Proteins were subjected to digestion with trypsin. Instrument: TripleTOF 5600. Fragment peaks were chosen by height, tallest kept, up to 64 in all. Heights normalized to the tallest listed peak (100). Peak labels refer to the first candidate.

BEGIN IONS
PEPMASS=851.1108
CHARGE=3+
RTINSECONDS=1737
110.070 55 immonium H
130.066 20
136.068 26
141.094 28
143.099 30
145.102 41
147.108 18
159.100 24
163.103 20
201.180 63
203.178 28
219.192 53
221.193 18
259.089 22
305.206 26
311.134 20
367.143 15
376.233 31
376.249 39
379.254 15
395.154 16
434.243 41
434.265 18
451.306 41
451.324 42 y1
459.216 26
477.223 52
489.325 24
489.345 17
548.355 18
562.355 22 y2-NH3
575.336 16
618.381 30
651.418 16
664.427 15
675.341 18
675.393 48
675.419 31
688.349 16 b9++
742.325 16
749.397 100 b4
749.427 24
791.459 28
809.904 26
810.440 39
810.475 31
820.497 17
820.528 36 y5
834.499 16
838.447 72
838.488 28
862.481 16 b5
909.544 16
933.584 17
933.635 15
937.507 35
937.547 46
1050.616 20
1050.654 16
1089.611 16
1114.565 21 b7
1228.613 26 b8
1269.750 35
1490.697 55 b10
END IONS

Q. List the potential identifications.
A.
  [+304.2054]-ESIDLHDNFDQIGLAQK[+304.2054] (high, 99%)

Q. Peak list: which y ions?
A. y1 and y5.